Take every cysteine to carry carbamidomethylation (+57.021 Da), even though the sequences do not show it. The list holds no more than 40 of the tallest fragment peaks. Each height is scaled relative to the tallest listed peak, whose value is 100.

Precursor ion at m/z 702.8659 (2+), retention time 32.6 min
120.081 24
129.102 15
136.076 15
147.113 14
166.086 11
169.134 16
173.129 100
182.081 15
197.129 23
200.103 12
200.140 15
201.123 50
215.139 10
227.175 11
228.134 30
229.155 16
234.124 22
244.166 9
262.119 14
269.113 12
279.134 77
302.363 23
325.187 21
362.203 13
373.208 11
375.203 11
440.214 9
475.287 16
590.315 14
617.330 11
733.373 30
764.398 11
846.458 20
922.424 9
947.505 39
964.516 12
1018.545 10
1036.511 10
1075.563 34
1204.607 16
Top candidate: SLEGATLE(+14.02)DLGSAK (90%)
Modifications: methylation on E8
Elemental formula: C59H101N15O24
Bonds covered: 10 of 13
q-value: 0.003
Neutral mass: 1403.717 Da
Residues whose order the peaks leave open: S1-L2, G11-A13
Interpreted peaks: 129.10: y1-H2O, 147.11: y1, 173.13: a2, 197.13: TL-H2O internal, 200.14: y2-H2O, 201.12: b2, 215.14: TL internal, 362.20: y4, 440.21: b5-H2O, 475.29: y5, 590.32: y6, 733.37: y7, 846.46: y8, 947.51: y9, 1018.55: y10, 1075.56: y11, 1204.61: y12

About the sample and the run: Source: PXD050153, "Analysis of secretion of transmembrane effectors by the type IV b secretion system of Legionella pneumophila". This one is from Legionella pneumophila. Proteins were proteolysed with trypsin. These are HCD spectra acquired on Q Exactive.